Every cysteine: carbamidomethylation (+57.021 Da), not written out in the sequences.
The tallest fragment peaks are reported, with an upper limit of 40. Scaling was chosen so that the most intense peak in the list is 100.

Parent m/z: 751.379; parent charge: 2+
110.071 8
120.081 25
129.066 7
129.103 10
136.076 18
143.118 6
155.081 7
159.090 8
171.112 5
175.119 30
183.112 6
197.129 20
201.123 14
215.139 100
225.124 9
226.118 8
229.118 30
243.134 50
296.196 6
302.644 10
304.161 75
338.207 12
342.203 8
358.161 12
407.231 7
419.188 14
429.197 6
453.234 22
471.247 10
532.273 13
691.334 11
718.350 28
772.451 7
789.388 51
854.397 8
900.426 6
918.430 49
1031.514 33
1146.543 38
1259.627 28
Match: EILDLEAWIDER (confidence 99%)
Modified residues: none
Share of listed intensity explained: 79%
Bonds covered: 10 of 11
Taxon: Echinococcus multilocularis
Observed mass: 1500.743 Da
Order not fixed by the main ion series: E1-I2
Annotation: 159.090 is immonium W | 175.119 is y1 | 201.123 is internal LD-CO | 215.139 is a2 | 225.124 is b2-H2O | 229.118 is internal LD | 243.134 is b2 | 304.161 is y2 | 338.207 is b3-H2O | 342.203 is internal ILD | 358.161 is internal DLE | 419.188 is y3 | 429.197 is internal DLEA | 453.234 is b4-H2O | 471.247 is b4 | 532.273 is y4 | 718.350 is y5 | 789.388 is y6 | 900.426 is y7-H2O | 918.430 is y7 | 1031.514 is y8 | 1146.543 is y9 | 1259.627 is y10

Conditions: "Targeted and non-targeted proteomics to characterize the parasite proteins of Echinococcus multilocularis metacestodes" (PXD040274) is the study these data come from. The specimen is from Echinococcus multilocularis. Recorded for this sample: material: metacestode vesicle tissue; method: nanoLC C18, Q Exactive, data-dependent label-free. The digest was prepared with trypsin. Note that fragmentation was by HCD.